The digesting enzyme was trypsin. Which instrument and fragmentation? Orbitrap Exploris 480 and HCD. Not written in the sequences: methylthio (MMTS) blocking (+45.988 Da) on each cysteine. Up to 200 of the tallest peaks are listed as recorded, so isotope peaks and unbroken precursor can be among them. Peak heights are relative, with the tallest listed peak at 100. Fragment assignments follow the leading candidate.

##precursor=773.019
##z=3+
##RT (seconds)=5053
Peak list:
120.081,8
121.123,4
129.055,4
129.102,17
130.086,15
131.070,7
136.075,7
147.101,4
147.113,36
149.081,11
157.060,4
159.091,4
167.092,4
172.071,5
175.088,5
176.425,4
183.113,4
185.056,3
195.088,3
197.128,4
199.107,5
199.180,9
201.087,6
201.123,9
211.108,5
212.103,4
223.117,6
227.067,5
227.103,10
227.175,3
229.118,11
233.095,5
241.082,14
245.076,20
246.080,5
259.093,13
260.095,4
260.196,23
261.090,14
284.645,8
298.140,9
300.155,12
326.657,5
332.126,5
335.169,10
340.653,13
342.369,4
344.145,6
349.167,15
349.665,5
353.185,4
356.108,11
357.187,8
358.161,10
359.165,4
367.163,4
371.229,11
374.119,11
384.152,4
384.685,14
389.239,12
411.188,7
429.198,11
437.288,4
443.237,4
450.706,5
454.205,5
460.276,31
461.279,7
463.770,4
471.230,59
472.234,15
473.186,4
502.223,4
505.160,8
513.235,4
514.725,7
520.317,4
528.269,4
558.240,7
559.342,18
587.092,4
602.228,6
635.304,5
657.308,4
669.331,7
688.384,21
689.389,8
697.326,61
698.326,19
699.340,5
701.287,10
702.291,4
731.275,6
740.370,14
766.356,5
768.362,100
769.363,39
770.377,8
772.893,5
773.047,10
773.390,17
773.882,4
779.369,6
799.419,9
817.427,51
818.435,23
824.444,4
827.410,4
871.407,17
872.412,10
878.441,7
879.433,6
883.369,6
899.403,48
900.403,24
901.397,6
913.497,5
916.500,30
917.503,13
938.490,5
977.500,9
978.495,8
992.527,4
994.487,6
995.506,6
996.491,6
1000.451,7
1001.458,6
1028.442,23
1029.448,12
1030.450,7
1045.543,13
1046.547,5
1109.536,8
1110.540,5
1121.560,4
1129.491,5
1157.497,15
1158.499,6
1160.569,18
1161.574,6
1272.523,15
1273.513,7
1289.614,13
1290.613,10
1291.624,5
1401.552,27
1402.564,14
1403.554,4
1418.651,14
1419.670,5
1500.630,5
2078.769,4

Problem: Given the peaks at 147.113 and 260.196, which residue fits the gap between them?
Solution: The gap equals 113.083 and corresponds to leucine or isoleucine (L/I), which has a residue mass of 113.084.

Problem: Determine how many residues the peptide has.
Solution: A total of 20 residues.

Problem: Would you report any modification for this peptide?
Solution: No.

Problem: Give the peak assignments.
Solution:
y1 147.113
y2 260.196
y3 389.239
y4 460.276
y5 559.342
y6 688.384
y7 817.427
y8 916.500
y9 1045.543
y10 1160.569
y11 1289.614
y12 1418.651
b3 357.187
b4 471.230
b5²⁺ 284.645
b6 697.326
b6²⁺ 349.167
b7 768.362
b7²⁺ 384.685
b8 899.403
b9 1028.442
b9²⁺ 514.725
b10 1157.497
b11 1272.523
b12 1401.552
b12²⁺ 701.287
b13 1500.630
y1-H2O 129.102
y1-NH3 130.086
y3-H2O 371.229
y7-H2O 799.419
b4-NH3 454.205
b6-NH3²⁺ 340.653
a4 443.237
a6 669.331
a7 740.370
a8 871.407
a9 1000.451
a10 1129.491
PE-CO internal 199.107
AE internal 201.087
EV-CO internal 201.123
EV-H2O internal 211.108
NP internal 212.103
ED-H2O internal 227.067
PE internal 227.103
EV internal 229.118
ME-CO internal 233.095
EE-H2O internal 241.082
ED internal 245.076
EE internal 259.093
ME internal 261.090
PEA internal 298.140
EVA internal 300.155
EAM internal 332.126
DEV internal 344.145
EED-H2O internal 356.108
EVE internal 358.161
EED internal 374.119
EEVA internal 429.198
EDEV internal 473.186
MEED internal 505.160
ED internal 13C 246.080
EE internal 13C 260.095
b6²⁺ 13C 349.665
EVE internal 13C 359.165
y4 13C 461.279
b4 13C 472.234
y6 13C 689.389
b6 13C 698.326
b7 13C 769.363
y7 13C 818.435
a8 13C 872.412
b8 13C 900.403
y8 13C 917.503
a9 13C 1001.458
b9 13C 1029.448
b9 13C2 1030.450
y9 13C 1046.547
b10 13C 1158.499
y10 13C 1161.574
y11 13C 1290.613
y11 13C2 1291.624
b12 13C 1402.564

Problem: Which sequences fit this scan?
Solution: RAENPEAMEEDEVEEVAEIK
Certainty: confident, 99%

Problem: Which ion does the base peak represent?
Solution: m/z 768.362, ion b7, the first 7 residues (RAENPEA), charge 1+.